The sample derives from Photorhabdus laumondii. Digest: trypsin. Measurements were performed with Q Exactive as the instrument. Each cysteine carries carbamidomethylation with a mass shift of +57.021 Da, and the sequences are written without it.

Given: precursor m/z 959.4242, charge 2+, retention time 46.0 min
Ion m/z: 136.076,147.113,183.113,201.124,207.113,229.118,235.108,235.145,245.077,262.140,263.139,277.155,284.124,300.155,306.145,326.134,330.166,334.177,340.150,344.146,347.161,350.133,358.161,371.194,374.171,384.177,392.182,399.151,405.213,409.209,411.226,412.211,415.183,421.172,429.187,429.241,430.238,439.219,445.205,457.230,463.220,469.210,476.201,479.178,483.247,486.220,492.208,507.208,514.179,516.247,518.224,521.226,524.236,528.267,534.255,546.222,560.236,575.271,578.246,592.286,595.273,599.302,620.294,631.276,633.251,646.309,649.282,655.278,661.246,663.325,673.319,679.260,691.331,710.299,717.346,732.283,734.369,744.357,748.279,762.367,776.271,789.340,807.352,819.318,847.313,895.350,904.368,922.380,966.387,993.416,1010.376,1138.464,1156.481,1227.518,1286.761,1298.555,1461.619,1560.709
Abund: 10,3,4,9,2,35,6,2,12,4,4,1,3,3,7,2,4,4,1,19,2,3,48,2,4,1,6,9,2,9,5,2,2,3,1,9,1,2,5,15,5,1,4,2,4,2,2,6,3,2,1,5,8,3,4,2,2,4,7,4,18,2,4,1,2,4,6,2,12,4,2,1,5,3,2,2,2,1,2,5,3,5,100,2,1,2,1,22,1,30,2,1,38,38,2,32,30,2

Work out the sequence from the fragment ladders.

Precursor neutral mass is 1916.834 Da (m/z 959.4242, charge state 2+).

y ladder (C-terminus first), start = water + proton (19.018):
y1 147.113: +128.095 = K
y2 262.140: +115.027 = D
y3 409.209: +147.069 = F
y4 524.236: +115.027 = D
y5 595.273: +71.037 = A
y6 710.299: +115.026 = D
y7 807.352: +97.053 = P
y8 922.380: +115.028 = D
y9 993.416: +71.036 = A
y10 1156.481: +163.065 = Y
y11 1227.518: +71.037 = A
y12 1298.555: +71.037 = A
y13 1461.619: +163.064 = Y
MH+ - last y ion: 456.22 = an unresolved gap

In the b series, reading runs from the N-terminus and begins at a proton (1.007):
b2 229.118: +228.111 = maybe D + L/I, or E + V, or M + P; order not shown
b3 358.161: +129.043 = E
b4 457.230: +99.069 = V
b5 620.294: +163.064 = Y
b6 691.331: +71.037 = A
b7 762.367: +71.036 = A

What the steps support is {228.111}EVYAAYADPDADFDK; they leave the rest open.

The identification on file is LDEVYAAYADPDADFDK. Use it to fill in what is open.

The gap of 228.111 is LD, calculated 228.111.
Whole peptide: calculated 1916.832 Da, measured 1916.834.

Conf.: 99%
Ions assigned:
| m/z | ion |
|---|---|
| 136.076 | immonium Y |
| 147.113 | y1 |
| 201.124 | a2 |
| 207.113 | YA-CO internal |
| 229.118 | b2 |
| 235.108 | YA internal |
| 235.145 | VY-CO internal |
| 245.077 | DE internal |
| 262.140 | y2 |
| 263.139 | VY internal |
| 284.124 | ADP internal |
| 306.145 | YAA internal |
| 326.134 | DEV-H2O internal |
| 330.166 | a3 |
| 334.177 | VYA internal |
| 340.150 | b3-H2O |
| 344.146 | DEV internal |
| 350.133 | YAD internal |
| 358.161 | b3 |
| 392.182 | y3-NH3 |
| 399.151 | ADPD internal |
| 405.213 | VYAA internal |
| 409.209 | y3 |
| 421.172 | AYAD internal |
| 429.241 | a4 |
| 430.238 | a4 isotope |
| 439.219 | b4-H2O |
| 457.230 | b4 |
| 463.220 | EVYA internal |
| 469.210 | YAAY internal |
| 507.208 | y4-NH3 |
| 524.236 | y4 |
| 546.222 | PDADF internal |
| 578.246 | y5-NH3 |
| 595.273 | y5 |
| 620.294 | b5 |
| 661.246 | PDADFD internal |
| 673.319 | b6-H2O |
| 691.331 | b6 |
| 710.299 | y6 |
| 734.369 | a7 |
| 744.357 | b7-H2O |
| 762.367 | b7 |
| 789.340 | y7-H2O |
| 807.352 | y7 |
| 904.368 | y8-H2O |
| 922.380 | y8 |
| 993.416 | y9 |
| 1138.464 | y10-H2O |
| 1156.481 | y10 |
| 1227.518 | y11 |
| 1298.555 | y12 |
| 1461.619 | y13 |